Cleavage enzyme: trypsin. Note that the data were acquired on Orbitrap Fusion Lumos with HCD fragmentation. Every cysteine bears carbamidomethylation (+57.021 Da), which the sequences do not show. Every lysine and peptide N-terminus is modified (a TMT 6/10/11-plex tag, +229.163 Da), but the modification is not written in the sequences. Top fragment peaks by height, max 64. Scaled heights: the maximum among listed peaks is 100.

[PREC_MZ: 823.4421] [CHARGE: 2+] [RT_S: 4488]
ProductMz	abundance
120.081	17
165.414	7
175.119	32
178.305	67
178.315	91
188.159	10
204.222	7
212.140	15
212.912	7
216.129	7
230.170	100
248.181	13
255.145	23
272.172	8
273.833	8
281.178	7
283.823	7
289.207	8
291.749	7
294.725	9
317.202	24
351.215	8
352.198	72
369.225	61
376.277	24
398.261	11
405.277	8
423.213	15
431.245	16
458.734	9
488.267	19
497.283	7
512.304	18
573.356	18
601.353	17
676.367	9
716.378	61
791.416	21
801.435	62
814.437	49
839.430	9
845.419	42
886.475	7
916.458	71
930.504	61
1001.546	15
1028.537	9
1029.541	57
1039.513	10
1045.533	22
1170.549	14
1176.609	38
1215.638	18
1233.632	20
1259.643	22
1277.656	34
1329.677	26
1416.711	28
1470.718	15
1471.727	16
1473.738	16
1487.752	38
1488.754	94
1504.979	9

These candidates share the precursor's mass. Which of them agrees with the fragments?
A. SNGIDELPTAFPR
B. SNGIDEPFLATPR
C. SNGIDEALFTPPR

C, SNGIDEALFTPPR. Matching the b and y ions to the spectrum gives 12 for A, 12 for B and 17 for C.

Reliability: 99%
Explained peaks: 175.12: y1 +R, 272.17: y2 +P, 369.23: y3 +P, 930.50: y8, 1045.53: y9 +D, 1215.64: y11 +GI, 1329.68: y12 +N, 317.20: b1 +S, 431.25: b2 +N, 488.27: b3 +G, 601.35: b4 +I, 716.38: b5 +D, 845.42: b6 +E, 916.46: b7 +A, 1029.54: b8 +L, 1176.61: b9 +F, 1277.66: b10 +T, 255.15: y2-NH3, 351.22: y3-H2O, 352.20: y3-NH3, 1259.64: b10-H2O, 289.21: a1, 573.36: a4, 1001.55: a8, 814.44: parent-H2O^2, 120.08: imm F, 230.17: intact tag